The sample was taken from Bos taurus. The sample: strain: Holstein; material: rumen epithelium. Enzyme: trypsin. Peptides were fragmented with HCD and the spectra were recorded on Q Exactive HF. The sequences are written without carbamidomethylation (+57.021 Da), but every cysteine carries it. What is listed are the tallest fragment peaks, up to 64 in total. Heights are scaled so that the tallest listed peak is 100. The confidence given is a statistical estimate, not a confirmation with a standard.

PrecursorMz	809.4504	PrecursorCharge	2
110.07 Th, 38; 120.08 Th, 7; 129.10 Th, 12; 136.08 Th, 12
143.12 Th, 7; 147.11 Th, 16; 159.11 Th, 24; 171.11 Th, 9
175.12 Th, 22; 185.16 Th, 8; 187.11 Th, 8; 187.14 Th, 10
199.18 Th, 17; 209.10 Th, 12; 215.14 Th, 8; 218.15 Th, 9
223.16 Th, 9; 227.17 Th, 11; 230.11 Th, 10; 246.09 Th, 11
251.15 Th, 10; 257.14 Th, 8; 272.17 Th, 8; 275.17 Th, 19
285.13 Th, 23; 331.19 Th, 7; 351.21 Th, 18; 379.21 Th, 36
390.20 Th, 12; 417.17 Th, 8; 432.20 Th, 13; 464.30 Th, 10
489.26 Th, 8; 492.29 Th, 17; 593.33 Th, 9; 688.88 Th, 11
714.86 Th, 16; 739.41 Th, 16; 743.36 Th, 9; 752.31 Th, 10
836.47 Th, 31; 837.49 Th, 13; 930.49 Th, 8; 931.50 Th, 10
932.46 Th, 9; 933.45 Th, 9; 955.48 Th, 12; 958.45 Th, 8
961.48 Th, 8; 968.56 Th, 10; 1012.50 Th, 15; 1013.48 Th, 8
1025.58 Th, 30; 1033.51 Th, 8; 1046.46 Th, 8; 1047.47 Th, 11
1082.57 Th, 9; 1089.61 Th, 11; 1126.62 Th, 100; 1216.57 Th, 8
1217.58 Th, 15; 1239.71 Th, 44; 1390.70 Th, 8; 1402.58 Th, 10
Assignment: AVAHITGGGLLENIPR (prob. 90%)
Modifications: none
Elemental formula: C71H120N22O21
Error: -8.4 ppm
Matched intensity: 40%
From protein: Trifunctional purine biosynthetic protein adenosine-3 (GART, Q59A32)
Organism: Bos taurus
Measured neutral mass: 1616.886 Da
Order not fixed by the main ion series: A1-V2, G8-I14
Matched peaks:
1126.62  y11
1239.71  y12
110.07  imm(H)
379.21  b4
1025.58  y10
175.12  y1
351.21  a4
492.29  b5
837.49  y7-NH3
688.88  y13²⁺
968.56  y9
464.30  a5
171.11  b2
272.17  y2
143.12  a2